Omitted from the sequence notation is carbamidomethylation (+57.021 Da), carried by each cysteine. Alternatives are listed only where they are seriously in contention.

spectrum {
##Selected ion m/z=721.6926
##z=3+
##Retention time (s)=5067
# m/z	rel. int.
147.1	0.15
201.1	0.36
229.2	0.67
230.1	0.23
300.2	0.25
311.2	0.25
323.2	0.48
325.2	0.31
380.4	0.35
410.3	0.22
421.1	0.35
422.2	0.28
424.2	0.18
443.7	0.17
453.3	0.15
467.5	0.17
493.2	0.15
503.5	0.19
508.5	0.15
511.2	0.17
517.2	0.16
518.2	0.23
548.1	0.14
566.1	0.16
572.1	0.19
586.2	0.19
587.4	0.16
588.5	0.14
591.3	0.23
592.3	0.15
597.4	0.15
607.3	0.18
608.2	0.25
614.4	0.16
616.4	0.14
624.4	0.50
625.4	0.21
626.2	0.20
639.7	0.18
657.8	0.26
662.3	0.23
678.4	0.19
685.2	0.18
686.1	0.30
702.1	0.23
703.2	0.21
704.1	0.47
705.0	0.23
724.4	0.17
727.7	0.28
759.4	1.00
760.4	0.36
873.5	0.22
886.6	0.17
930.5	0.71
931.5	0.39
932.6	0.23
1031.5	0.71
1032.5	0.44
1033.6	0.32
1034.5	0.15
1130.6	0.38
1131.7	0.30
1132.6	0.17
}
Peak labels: 147.1: y1, 201.1: a2, 229.2: b2, 300.2: b3, 380.4: y7(2+), 493.2: b5-H2O, 511.2: b5, 566.1: y11(2+), 591.3: y5, 624.4: b6, 625.4: b6 M+1, 662.3: y6, 759.4: y7, 760.4: y7 M+1, 873.5: y8, 886.6: b8, 930.5: y9, 931.5: y9 M+1, 1031.5: y10, 1130.6: y11, 1131.7: y11 M+1
Rank 1: VEAPNLVYM[+15.9949]VTGNPASDEIK
Confidence: high
Modified residues: oxidation on M9
Theoretical neutral mass: 2162.0565 Da
Precursor error: -0.3 ppm
Matched intensity: 45%
Backbone bonds with an ion: 13 of 19
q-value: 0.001
Measured neutral mass: 2162.056 Da
Residues whose order the peaks leave open: V1-E2, P4-N5, V7-Y8, S16-I19

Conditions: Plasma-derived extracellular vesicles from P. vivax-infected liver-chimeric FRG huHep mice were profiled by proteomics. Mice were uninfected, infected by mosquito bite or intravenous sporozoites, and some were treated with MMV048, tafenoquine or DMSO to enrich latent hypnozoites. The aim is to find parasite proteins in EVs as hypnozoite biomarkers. Digestion enzyme: trypsin. Instrument: Orbitrap Fusion Lumos (fragmentation by HCD). Low-resolution MS/MS; allow 0.5 m/z on fragment masses.